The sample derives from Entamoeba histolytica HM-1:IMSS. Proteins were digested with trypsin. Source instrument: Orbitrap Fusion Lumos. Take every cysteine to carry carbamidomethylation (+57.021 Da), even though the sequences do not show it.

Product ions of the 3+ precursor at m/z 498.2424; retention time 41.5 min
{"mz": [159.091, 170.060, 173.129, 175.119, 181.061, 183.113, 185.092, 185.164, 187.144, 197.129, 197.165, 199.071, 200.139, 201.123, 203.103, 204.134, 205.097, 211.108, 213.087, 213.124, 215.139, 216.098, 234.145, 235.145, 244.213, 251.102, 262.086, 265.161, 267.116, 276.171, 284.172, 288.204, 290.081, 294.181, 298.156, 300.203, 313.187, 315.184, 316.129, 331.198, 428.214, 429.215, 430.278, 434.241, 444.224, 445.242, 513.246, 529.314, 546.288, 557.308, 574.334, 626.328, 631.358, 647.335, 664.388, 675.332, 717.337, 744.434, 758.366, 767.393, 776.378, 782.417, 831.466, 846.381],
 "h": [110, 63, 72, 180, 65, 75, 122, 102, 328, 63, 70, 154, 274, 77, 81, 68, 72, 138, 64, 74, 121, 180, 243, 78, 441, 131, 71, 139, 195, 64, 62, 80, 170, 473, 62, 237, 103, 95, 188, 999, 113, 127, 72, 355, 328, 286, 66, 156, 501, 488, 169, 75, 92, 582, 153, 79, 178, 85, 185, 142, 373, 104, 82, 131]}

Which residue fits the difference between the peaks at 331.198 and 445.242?
That is a gap of 114.044, so it matches asparagine (N) (residue mass 114.043).

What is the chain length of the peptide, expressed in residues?
12 residues.

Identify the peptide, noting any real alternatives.
KWEICETTNPSK (99%)

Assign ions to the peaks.
- y3, 331.198
- y6, 647.335
- y5, 546.288
- b4, 557.308
- y7, 776.378
- b3, 444.224
- y4, 445.242
- y2, 234.145
- WE internal, 316.129
- y7-H2O, 758.366
- TN internal, 216.098
- b5, 717.337
- CE internal, 290.081
- a4, 529.314
- b6, 846.381
- WEI internal, 429.215
- PS internal, 185.092
- y4-NH3, 428.214
- immonium W, 159.091
- y3-H2O, 313.187
- b2, 315.184
- TT internal, 203.103
- CE-CO internal, 262.086
- b2-NH3, 298.156

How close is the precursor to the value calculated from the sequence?
Calc. m/z 498.2415, error +1.7 ppm.

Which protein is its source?
Malic enzyme, putative (EHI_044970, A0A8U0WNY6), residues 273 to 284; it is shared, with other genes numbering 1.